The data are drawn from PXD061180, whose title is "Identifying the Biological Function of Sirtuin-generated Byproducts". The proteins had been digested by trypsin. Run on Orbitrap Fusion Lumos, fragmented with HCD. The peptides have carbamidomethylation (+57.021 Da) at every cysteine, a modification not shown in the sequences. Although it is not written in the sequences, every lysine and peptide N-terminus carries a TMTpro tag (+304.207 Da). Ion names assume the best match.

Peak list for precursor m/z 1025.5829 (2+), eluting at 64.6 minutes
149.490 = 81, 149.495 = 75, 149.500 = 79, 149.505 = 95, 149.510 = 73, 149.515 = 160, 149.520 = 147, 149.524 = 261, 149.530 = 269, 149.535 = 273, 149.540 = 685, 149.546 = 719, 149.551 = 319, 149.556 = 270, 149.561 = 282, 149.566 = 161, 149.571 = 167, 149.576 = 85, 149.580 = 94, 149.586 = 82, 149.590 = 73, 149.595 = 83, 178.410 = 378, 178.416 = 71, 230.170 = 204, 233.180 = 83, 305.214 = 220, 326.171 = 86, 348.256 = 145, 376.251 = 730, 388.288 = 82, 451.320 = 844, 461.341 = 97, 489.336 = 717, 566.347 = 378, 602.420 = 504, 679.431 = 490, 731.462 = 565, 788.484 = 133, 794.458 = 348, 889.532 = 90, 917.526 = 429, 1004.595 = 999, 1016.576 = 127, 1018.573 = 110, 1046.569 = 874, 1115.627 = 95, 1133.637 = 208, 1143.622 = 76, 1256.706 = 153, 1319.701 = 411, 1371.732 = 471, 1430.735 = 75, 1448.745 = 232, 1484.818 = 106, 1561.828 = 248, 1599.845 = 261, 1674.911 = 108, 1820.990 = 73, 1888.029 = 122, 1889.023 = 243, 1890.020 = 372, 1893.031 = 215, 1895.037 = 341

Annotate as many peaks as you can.
1004.595 (y6); 1046.569 (b7); 451.320 (y1); 376.251 (b1); 489.336 (b2); 731.462 (b4); 602.420 (b3); 679.431 (y3); 1371.732 (b10); 917.526 (b6); 1319.701 (y9); 566.347 (y2); 794.458 (y4); 1599.845 (b12); 1561.828 (y11); 1448.745 (y10); 305.214 (tag ion); 1133.637 (y7); 1256.706 (b9); 348.256 (a1); 788.484 (b5); 1016.576 (prec-H2O++); 1018.573 (a7); 1674.911 (y12); 1484.818 (b11); 461.341 (a2); 1115.627 (y7-H2O); 889.532 (y5-H2O); 326.171 (int PID); 1143.622 (b8); 1430.735 (y10-H2O)

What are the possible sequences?
AILEGEEPIDIDK, confident

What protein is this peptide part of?
NudC domain-containing protein 3 (NUDCD3, Q8IVD9), residues 275 to 287.